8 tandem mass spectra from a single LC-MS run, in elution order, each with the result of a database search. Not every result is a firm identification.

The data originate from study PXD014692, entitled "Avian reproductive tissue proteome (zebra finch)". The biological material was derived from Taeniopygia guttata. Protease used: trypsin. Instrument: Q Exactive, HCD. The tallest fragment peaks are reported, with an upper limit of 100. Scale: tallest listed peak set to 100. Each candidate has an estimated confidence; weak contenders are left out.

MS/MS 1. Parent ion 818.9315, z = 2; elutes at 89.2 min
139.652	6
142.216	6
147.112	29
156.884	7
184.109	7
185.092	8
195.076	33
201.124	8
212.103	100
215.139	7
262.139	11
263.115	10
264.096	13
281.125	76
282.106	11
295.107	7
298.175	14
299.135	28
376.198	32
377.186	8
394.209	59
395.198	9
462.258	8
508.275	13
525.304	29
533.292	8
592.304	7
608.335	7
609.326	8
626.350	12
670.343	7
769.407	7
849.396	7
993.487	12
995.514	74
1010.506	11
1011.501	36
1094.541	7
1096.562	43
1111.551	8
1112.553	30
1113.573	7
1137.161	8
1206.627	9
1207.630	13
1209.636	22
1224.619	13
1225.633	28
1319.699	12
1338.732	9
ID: NPSLLTP(+15.99)EVHASLDK
Confidence: 70%
Peak assignments: 212.10 b2, 281.13 b3-H2O, 394.21 b4-H2O, 1011.50 y9, 195.08 b2-NH3, 1112.55 y10, 147.11 y1, 525.30 b5, 299.14 b3, 1225.63 y11, 298.18 int(PSL), 1207.63 y11-H2O, 508.28 b5-NH3, 626.35 b6, 993.49 y9-H2O, 262.14 y2, 282.11 b3-NH3, 395.20 b4-NH3, 1338.73 y12, 462.26 y4, 609.33 b6-NH3, 533.29 y5, 185.09 int(PS), 201.12 int(SL), 769.41 y7, 670.34 y6, 608.34 b6-H2O, 1094.54 y10-H2O, 215.14 int(LT), 184.11 a2

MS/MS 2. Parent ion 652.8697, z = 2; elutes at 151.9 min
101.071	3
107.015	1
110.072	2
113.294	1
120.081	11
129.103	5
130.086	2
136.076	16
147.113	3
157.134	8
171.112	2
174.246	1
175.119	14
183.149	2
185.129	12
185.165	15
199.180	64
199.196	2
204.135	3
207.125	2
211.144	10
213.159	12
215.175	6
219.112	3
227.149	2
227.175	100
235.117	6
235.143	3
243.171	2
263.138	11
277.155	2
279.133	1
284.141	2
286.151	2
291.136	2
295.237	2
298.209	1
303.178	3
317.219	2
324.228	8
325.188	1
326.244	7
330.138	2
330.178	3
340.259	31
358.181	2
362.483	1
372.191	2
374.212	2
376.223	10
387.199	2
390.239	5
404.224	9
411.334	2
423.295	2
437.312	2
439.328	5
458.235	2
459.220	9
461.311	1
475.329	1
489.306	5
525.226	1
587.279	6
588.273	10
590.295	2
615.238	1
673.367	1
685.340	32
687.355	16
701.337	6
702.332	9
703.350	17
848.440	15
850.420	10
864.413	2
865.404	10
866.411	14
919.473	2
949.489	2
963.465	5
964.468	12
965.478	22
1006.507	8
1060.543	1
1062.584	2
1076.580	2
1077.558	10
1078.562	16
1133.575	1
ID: LLIVYPW(+15.99)TQR
Confidence: 45%
Next best: LLIVYP(+15.99)WTQR (prob. 30%)
The site of the modification is ambiguous.
Peak assignments, assuming the first: 227.18 b2, 199.18 a2, 685.34 y5-H2O, 340.26 b3, 965.48 y7, 703.35 y5, 136.08 immonium Y, 1078.56 y8, 185.17 int(IV-CO), 866.41 y6, 175.12 y1, 213.16 int(IV), 263.14 int(VY), 376.22 int(IVY), 404.22 y3, 326.24 int(LIV), 439.33 b4, 489.31 int(LIVY), 235.14 int(VY-CO), 303.18 y2, 101.07 immonium Q, 286.15 y2-NH3, 387.20 y3-NH3, 411.33 a4, 1060.54 y8-H2O

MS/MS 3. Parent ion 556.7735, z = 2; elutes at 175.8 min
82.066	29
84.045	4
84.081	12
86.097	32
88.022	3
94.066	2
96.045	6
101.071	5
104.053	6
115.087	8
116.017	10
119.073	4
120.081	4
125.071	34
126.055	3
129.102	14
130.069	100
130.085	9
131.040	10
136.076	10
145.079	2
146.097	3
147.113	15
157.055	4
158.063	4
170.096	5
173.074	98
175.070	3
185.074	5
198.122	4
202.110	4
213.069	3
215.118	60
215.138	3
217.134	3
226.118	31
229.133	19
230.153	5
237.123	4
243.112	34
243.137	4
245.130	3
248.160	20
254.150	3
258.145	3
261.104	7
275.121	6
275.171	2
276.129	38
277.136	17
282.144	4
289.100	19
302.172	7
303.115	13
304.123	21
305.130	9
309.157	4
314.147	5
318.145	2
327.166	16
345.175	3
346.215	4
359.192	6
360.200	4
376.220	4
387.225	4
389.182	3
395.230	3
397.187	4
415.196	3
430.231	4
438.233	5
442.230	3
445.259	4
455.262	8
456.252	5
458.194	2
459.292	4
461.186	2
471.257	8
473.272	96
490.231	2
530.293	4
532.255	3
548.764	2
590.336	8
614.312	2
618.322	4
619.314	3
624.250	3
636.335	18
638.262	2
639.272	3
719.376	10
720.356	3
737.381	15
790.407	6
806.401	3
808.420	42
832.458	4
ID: (+26.02)-MFATYPQTK
Confidence: 90%
Peak assignments: 130.07 a1, 473.27 y4, 808.42 y7, 248.16 y2, 636.34 y5, 277.14 a2, 327.17 int(PQT), 147.11 y1, 737.38 y6, 129.10 y1-H2O, 84.08 immonium K-NH3, 136.08 immonium Y, 719.38 y6-H2O, 305.13 b2, 130.09 y1-NH3, 455.26 y4-H2O, 104.05 immonium M, 790.41 y7-H2O, 359.19 y3-NH3, 230.15 y2-H2O, 101.07 immonium Q, 158.06 b1, 84.05 immonium Q-NH3, 618.32 y5-H2O, 376.22 y3, 309.16 int(PQT-H2O), 120.08 immonium F, 619.31 y5-NH3, 720.36 y6-NH3, 389.18 int(YPQ), 490.23 int(TYPQ)

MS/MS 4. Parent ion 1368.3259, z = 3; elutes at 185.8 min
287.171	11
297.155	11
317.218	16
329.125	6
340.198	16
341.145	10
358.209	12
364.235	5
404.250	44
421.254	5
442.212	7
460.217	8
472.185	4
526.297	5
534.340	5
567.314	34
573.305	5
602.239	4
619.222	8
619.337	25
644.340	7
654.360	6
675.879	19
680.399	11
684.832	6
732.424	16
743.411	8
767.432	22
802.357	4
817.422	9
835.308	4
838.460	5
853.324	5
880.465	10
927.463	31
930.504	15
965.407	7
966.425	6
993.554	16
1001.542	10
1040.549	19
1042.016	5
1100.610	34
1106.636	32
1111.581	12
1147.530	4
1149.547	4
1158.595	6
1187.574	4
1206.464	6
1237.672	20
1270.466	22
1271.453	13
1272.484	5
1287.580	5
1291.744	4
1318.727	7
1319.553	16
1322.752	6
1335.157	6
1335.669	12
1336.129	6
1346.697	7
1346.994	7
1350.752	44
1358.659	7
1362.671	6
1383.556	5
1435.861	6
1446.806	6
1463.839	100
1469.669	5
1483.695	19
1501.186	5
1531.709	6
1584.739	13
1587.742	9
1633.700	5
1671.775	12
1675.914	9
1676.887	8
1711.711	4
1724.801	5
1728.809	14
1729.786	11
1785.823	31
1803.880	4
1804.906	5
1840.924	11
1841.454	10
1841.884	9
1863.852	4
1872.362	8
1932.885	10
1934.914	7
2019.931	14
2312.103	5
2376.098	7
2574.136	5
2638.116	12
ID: ATGKPAQYIAVHIIPDQMM(+15.99)SFGGSTDPC(+57.02)ALC(+57.02)SLYSIGK selected as M+2
Confidence: 50%
Next best: ATGKPAQYIAVHIIPDQM(+15.99)MSFGGSTDPC(+57.02)ALC(+57.02)SLYSIGK selected as M+2 (prob. 50%)
The site of the modification is ambiguous.
Peak assignments, assuming the first: 1463.84 b14, 404.25 y4, 1350.75 b13, 1100.61 b11, 567.31 y5, 927.46 y8, 1785.82 y17, 619.34 b12^2+, 767.43 y7, 1237.67 b12, 1040.55 y9, 675.88 b13^2+, 1483.70 y13, 317.22 y3, 732.42 b14^2+, 340.20 b4-H2O, 1319.55 y24^2+, 930.50 b9, 1728.81 y16, 2019.93 y19, 1584.74 y14, 358.21 b4, 1671.78 y15, 2638.12 y24, 1111.58 y10, 287.17 int(TGK), 680.40 y6, 297.16 int(PAQ), 1001.54 b10, 1932.89 y18, 341.15 int(PDQ), 817.42 b8, 1675.91 b16, 1587.74 b30^2+, 1872.36 y34^2+, 619.22 int(PDQMM(+15.99)), 460.22 int(PAQY), 644.34 int(PAQYIA), 442.21 int(PC(+57.02)AL), 684.83 y12^2+, 654.36 b7, 1322.75 a13, 329.13 int(PC(+57.02)A), 1446.81 b14-NH3, 838.46 b16^2+, 364.24 int(HII), 1501.19 y27^2+, 573.31 int(PAQYI), 526.30 b6, 2574.14 y24-CH4SO, 421.25 int(IAVH), 1863.85 y34-NH3^2+, 602.24 int(PC(+57.02)ALC(+57.02)), 472.19 int(PDQM)

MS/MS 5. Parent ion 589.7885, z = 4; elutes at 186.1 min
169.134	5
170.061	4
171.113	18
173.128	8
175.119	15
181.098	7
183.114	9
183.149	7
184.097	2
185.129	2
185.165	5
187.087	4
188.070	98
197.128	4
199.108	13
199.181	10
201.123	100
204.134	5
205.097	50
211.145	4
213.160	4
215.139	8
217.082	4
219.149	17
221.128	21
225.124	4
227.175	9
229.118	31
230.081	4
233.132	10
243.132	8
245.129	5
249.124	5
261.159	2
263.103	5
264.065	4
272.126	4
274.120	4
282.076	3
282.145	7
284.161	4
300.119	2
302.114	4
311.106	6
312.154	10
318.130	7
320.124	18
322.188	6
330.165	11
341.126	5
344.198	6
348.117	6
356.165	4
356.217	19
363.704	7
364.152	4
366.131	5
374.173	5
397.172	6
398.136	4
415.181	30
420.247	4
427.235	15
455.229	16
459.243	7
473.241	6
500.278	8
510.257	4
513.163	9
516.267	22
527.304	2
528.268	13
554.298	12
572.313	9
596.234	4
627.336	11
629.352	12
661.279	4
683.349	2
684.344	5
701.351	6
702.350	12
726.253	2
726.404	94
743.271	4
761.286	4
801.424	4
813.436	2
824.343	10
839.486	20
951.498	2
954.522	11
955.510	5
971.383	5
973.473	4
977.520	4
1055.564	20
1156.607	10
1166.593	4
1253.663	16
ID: DLTFDSYM(+15.99)IPTTDLPLGHFR selected as M+1
Confidence: 99%
Formula: C107H159N25O33S
Peak assignments: 201.12 a2, 726.40 y6, 229.12 b2, 415.18 int(PTTD), 516.27 y4, 839.49 y7, 1055.56 y9, 1253.66 y11, 175.12 y1, 528.27 int(PTTDL), 629.35 y5, 330.17 b3, 627.34 y11^2+, 954.52 y8, 1156.61 y10, 312.15 b3-H2O, 824.34 b7-H2O, 513.16 int(DSYM(+15.99)), 363.70 y6^2+, 318.13 int(TTD), 459.24 y3, 348.12 int(DSY-H2O), 322.19 y2, 971.38 b8-H2O, 366.13 int(DSY), 364.15 int(TFD), 420.25 y7^2+, 661.28 b6-H2O, 398.14 int(SYM(+15.99)), 300.12 int(TTD-H2O)

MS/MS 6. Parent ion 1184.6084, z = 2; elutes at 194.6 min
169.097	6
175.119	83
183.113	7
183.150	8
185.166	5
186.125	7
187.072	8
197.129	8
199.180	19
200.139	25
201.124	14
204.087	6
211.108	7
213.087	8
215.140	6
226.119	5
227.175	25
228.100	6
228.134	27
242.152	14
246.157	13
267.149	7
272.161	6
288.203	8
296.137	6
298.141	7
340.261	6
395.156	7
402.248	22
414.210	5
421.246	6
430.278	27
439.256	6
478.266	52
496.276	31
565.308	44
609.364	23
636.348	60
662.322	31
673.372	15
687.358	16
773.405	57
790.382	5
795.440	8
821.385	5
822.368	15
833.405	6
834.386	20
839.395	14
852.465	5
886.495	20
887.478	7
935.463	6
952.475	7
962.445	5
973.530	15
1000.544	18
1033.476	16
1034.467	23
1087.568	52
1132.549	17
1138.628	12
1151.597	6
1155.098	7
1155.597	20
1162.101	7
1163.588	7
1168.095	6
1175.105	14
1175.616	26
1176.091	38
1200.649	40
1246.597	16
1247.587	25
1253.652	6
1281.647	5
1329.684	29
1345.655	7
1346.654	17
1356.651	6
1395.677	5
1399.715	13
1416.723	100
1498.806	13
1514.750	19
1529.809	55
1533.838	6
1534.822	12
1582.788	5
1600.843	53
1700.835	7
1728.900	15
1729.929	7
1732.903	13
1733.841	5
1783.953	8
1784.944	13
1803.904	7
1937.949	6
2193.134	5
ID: NLDN(-17.03)LSQALSELSNLHAYNLR
Confidence: 30%
Peak assignments: 1416.72 y12, 175.12 y1, 636.35 y5, 773.41 y6, 1529.81 y13, 1600.84 y14, 1087.57 y9, 565.31 y4, 1200.65 y10, 1176.09 parent-NH3^2+, 1329.68 y11, 228.13 b2, 200.14 a2, 402.25 y3, 886.50 y7, 1000.54 y8, 1728.90 y15, 822.37 b8-NH3, 839.40 b8, 201.12 int(LS), 1399.72 y12-NH3, 288.20 y2, 1803.90 b17, 952.48 b9, 211.11 b2-NH3, 183.11 int(LS-H2O), 298.14 int(N(-17.03)LS), 272.16 int(ALS), 935.46 b9-NH3, 821.39 b8-H2O, 1281.65 b12

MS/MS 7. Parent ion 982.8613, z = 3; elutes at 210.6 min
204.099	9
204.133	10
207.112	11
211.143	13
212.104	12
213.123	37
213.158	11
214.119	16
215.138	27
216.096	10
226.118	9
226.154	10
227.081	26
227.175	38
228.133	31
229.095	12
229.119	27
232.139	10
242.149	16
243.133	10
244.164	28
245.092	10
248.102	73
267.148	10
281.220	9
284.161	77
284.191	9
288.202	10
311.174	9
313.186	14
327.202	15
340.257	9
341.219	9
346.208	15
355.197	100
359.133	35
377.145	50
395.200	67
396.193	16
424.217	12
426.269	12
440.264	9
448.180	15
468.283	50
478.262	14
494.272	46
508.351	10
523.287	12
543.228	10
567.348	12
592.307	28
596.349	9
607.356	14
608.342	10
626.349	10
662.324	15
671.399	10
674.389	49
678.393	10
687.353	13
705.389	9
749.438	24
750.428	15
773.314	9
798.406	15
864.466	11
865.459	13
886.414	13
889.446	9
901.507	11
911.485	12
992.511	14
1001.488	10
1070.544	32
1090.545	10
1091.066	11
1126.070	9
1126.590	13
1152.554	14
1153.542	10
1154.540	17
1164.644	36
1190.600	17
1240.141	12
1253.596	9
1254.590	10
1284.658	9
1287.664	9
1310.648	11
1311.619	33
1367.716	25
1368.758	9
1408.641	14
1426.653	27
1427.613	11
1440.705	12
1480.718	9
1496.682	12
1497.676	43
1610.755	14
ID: (+42.01)-VAAALVEAANNVDDLAGALSKLSDLHAQK
Confidence: 40%
Peak assignments: 355.20 b4, 284.16 b3, 468.28 b5, 213.12 b2, 1367.72 y27^2+, 1190.60 y23^2+, 214.12 int(AAA), 242.15 int(LAG), 798.41 y7, 346.21 y3, 327.20 a4, 313.19 int(LAGA), 567.35 b6, 911.49 y8, 1240.14 y24^2+, 1287.66 y25-H2O^2+, 1126.07 y22^2+, 596.35 y5

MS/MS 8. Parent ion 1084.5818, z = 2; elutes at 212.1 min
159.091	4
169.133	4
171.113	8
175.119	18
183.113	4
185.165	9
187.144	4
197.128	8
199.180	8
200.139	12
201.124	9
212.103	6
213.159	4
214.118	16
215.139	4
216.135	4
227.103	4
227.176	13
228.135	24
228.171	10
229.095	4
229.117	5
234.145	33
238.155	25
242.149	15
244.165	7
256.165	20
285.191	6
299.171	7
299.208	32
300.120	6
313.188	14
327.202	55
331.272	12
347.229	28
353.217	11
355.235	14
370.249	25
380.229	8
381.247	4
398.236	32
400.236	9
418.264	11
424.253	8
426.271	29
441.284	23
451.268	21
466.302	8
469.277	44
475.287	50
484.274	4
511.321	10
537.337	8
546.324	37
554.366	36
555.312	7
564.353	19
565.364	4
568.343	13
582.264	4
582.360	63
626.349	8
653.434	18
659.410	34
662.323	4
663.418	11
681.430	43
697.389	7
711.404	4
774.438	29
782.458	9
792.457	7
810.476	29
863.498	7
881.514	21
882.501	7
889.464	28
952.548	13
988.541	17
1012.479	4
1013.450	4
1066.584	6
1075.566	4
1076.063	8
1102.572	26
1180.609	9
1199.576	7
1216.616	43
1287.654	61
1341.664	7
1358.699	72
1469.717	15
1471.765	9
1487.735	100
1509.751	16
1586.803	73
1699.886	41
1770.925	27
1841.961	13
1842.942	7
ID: (+27.99)-KVAAALVEAANNVDDLAGALSK
Confidence: 85%
Next best: K(+27.99)VAAALVEAANNVDDLAGALSK (prob. 5%)
The site of the modification is ambiguous.
Formula: C93H158N26O33
Peak assignments, assuming the first: 1487.74 y15, 1586.80 y16, 1358.70 y14, 582.36 b6, 1287.65 y13, 327.20 b3, 475.29 y5, 469.28 b5, 1216.62 y12, 681.43 b7, 1699.89 y17, 546.32 y6, 554.37 a6, 659.41 y7, 234.15 y2, 299.21 a3, 398.24 b4, 774.44 y8, 810.48 b8, 889.46 y9, 347.23 y3, 1770.93 y18, 1102.57 y11, 238.16 b2-H2O, 441.28 a5, 881.51 b9, 451.27 b5-H2O, 256.17 b2, 564.35 b6-H2O, 653.43 a7, 988.54 y10, 214.12 int(NV), 1509.75 b15, 242.15 int(VAA), 1469.72 y15-H2O, 313.19 int(VAAA), 355.24 int(AALV), 1841.96 y19, 952.55 b10, 663.42 b7-H2O, 418.26 y4, 228.17 a2, 201.12 int(LS), 185.17 int(LV-CO), 171.11 int(VA), 1076.06 parent-NH3^2+, 380.23 b4-H2O, 1341.66 y14-NH3, 792.46 b8-H2O, 863.50 b9-H2O, 1066.58 b11, 229.12 int(VE), 213.16 int(LV), 183.11 int(LS-H2O), 216.14 y2-H2O, 229.10 int(NN), 1075.57 parent-H2O^2+